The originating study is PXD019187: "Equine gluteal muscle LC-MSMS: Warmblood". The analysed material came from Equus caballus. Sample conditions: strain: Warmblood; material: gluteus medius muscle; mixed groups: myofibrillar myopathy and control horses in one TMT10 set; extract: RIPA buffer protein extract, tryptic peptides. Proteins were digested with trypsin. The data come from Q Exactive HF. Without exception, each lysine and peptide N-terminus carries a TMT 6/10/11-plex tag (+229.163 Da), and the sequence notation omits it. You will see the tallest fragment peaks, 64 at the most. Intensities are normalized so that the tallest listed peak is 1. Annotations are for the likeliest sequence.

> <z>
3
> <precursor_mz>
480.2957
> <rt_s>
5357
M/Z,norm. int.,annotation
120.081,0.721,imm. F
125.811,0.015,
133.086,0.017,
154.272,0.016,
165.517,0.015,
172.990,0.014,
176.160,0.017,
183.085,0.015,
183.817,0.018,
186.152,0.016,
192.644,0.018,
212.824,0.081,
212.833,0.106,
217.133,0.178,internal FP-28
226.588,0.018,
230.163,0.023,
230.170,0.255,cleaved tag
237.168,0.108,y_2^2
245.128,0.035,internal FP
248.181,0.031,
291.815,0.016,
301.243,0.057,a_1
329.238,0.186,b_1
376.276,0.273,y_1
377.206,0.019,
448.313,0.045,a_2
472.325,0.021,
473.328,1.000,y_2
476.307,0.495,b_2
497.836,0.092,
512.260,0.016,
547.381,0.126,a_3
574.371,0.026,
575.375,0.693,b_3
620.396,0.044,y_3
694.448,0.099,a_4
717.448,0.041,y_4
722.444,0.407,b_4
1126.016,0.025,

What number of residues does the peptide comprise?
8 amino acid residues.

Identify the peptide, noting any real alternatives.
- VFVFPFPK (0.99)

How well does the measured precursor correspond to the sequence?
The computed m/z is 480.3003; the error is therefore -9.5 ppm.